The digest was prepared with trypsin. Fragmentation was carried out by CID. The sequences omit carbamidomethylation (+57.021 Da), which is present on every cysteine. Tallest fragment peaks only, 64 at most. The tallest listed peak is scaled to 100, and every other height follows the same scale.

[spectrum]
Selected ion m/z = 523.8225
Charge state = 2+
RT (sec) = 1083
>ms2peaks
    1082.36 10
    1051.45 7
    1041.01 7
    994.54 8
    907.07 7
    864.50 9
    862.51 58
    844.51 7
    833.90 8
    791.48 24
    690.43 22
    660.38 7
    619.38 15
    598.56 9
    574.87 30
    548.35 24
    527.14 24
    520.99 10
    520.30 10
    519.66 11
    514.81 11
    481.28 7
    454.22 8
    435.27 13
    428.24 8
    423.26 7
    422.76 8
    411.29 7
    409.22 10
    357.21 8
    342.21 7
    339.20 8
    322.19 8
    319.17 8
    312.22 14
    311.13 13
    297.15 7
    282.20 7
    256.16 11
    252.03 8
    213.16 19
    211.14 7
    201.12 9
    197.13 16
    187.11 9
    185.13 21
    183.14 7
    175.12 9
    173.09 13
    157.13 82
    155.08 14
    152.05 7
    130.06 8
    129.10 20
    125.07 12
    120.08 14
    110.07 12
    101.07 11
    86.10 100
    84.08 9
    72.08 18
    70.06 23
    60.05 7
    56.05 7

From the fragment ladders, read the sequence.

Precursor neutral mass is 1045.630 Da (m/z 523.8225, charge state 2+).

y ions in order from the C-terminus, measured from water plus a proton (19.018):
y2 322.19: +303.17 = perhaps F + R (order unknown)
y3 435.27: +113.08 = L/I
y4 548.35: +113.08 = L/I
y6 690.43: +142.08 = possibly A + A
y7 791.48: +101.05 = T
y8 862.51: +71.03 = A
End of the y ladder to MH+: 184.13 = perhaps A + L/I (order unknown)

From the N-terminus, the b series, with one proton (1.007) as its origin:
b2 185.13: +184.12 = perhaps A + L/I (order unknown)
b3 256.16: +71.03 = A

Sequence with mass gaps: [184.12 Da]AT[142.08 Da]LL[303.17 Da]. Mass does not tell L from I, so L stands for either.

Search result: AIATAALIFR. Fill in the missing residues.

AI weighs 184.121, for the gap of 184.12.
AA weighs 142.074, for the gap of 142.08.
FR weighs 303.170, for the gap of 303.17.
Total: 1045.628 Da calculated, 1045.630 Da from the precursor.

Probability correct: 0.99
Ion assignments: 86.10 is imm. L/I; 120.08 is imm. F; 155.08 is internal AT-H2O; 157.13 is a2; 173.09 is internal AT; 185.13 is b2; 256.16 is b3; 322.19 is y2; 339.20 is b4-H2O; 435.27 is y3; 481.28 is b6-H2O; 514.81 is prec-H2O²⁺; 548.35 is y4; 690.43 is y6; 791.48 is y7; 844.51 is y8-H2O; 862.51 is y8